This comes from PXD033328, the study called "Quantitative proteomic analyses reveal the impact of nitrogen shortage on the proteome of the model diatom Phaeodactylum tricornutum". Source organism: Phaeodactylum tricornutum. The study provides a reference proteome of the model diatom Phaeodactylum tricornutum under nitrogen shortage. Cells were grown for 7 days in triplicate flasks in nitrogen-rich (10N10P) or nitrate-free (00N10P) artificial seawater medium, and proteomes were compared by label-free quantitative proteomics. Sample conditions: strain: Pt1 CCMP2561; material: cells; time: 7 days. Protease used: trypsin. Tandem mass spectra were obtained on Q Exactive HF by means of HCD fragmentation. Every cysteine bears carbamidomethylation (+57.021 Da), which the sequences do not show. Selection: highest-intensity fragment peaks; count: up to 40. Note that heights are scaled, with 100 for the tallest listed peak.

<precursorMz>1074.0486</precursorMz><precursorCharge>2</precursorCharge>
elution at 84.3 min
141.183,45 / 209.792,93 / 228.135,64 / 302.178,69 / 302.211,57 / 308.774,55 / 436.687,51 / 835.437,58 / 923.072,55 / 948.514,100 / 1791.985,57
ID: VQTVENYEHVLNTFAQVR, probability 60%
Measured neutral mass: 2146.083 Da
Peaks accounted for: 228.135 b(2)+ | 835.437 y(7)+ | 948.514 y(8)+